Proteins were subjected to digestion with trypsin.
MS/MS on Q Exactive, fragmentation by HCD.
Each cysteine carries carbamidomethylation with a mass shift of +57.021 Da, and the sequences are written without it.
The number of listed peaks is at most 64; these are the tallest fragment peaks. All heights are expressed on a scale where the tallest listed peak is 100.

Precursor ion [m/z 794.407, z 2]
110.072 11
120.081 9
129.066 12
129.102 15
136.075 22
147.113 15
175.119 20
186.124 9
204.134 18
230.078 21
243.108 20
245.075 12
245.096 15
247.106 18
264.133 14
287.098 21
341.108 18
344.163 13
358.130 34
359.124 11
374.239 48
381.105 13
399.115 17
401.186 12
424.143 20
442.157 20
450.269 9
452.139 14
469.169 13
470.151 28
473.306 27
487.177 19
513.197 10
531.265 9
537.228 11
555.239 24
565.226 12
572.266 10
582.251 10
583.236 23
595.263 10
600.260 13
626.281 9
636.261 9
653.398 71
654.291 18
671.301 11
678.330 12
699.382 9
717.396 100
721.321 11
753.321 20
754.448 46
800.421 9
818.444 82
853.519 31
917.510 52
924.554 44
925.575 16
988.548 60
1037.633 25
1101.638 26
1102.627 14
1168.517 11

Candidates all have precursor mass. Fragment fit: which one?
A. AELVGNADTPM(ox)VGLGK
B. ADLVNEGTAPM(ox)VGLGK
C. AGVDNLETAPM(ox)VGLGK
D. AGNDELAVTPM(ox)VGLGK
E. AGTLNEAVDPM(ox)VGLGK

Answer: D
b and y ions with a match: 6 for A, 5 for B, 6 for C, 15 for D and 6 for E.

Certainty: 99%
Peaks accounted for:
| m/z | ion |
|---|---|
| 129.07 | b2 |
| 129.10 | y1-H2O |
| 147.11 | y1 |
| 186.12 | y2-H2O |
| 204.13 | y2 |
| 230.08 | internal ND |
| 243.11 | b3 |
| 245.08 | internal DE |
| 245.10 | internal PM(ox) |
| 287.10 | internal GND |
| 341.11 | b4-NH3 |
| 344.16 | internal PM(ox)V |
| 358.13 | b4 |
| 374.24 | y4 |
| 401.19 | internal PM(ox)VG |
| 469.17 | b5-H2O |
| 470.15 | b5-NH3 |
| 473.31 | y5 |
| 487.18 | b5 |
| 572.27 | a6 |
| 582.25 | b6-H2O |
| 583.24 | b6-NH3 |
| 600.26 | b6 |
| 653.40 | y7-CH4SO |
| 671.30 | b7 |
| 717.40 | y7 |
| 754.45 | y8-CH4SO |
| 818.44 | y8 |
| 853.52 | y9-CH4SO |
| 917.51 | y9 |
| 924.55 | y10-CH4SO |
| 988.55 | y10 |
| 1037.63 | y11-CH4SO |
| 1101.64 | y11 |